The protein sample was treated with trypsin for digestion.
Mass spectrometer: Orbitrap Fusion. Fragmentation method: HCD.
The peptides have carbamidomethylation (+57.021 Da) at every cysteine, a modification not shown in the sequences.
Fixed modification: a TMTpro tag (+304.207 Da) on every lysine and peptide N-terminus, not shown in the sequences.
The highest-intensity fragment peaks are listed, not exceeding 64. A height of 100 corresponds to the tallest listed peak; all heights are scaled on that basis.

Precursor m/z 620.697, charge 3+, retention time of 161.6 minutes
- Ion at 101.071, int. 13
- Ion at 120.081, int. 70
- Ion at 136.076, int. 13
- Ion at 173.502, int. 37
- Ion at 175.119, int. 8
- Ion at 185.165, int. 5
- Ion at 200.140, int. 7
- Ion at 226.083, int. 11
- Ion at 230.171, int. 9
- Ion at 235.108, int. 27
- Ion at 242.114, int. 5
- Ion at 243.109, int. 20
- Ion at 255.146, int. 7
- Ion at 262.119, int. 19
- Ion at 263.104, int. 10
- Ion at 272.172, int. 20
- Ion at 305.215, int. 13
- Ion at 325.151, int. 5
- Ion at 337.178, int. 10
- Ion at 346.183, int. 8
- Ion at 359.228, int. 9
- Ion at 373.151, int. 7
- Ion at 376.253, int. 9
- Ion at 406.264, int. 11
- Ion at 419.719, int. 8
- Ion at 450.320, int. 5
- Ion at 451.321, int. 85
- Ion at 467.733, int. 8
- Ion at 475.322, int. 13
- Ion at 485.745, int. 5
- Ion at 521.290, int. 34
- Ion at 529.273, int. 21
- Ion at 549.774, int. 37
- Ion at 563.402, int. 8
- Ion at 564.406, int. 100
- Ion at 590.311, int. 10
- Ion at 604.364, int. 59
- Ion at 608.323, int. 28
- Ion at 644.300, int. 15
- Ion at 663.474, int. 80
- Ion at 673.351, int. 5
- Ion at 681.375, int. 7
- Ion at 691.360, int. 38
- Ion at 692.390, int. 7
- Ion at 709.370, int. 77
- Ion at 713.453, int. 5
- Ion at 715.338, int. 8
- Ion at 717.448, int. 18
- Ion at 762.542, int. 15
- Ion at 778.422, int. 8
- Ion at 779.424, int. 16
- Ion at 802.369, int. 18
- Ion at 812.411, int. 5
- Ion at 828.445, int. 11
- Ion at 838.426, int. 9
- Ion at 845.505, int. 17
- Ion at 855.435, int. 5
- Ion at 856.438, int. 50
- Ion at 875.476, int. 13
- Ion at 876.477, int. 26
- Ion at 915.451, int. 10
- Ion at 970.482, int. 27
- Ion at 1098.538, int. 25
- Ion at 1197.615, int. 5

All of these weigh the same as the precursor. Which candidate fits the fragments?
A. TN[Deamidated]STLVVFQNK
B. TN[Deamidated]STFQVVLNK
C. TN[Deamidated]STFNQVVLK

Select C (TN[Deamidated]STFNQVVLK). Matched b and y ions by option: 5 for A, 6 for B and 12 for C.

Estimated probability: 99%
Ion assignments:
mz,ion
101.071,Q immonium
120.081,F immonium
243.109,NQ internal
262.119,FN internal
305.215,tag ion
406.264,b1+
451.321,y1+
521.290,b2+
564.406,y2+
590.311,b3-H2O+
608.323,b3+
663.474,y3+
681.375,a4+
691.360,b4-H2O+
709.370,b4+
762.542,y4+
828.445,a5+
838.426,b5-H2O+
856.438,b5+
970.482,b6+
1098.538,b7+
1197.615,b8+